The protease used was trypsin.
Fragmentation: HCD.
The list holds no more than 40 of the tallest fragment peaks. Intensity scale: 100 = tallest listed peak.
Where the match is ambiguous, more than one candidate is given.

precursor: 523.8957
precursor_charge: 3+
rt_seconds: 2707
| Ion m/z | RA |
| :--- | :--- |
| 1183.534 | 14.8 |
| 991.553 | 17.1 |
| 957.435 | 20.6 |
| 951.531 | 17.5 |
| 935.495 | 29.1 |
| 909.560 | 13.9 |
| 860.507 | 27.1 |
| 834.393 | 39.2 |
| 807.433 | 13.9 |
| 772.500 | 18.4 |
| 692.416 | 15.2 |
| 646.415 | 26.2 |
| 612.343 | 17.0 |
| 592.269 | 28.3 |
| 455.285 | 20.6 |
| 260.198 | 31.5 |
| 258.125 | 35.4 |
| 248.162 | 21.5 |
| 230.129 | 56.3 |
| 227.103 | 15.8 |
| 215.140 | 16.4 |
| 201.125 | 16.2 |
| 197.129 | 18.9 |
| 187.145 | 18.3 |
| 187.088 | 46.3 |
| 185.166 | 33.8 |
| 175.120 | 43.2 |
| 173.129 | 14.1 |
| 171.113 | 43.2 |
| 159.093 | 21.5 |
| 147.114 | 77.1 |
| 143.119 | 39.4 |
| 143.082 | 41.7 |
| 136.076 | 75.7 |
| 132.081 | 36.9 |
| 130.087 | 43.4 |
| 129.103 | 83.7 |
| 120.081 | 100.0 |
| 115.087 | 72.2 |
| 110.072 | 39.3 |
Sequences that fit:
#1 AAEDPEFETFYTK + a sodium ion in place of a proton (+21.982 Da) (site open) - 40%
Fragment annotation:
mz,ion
115.087,a2
120.081,imm F
129.103,y1-H2O
130.087,y1-NH3
136.076,imm Y
143.082,b2
147.114,y1
248.162,y2
592.269,y9²⁺
957.435,y7
1183.534,y9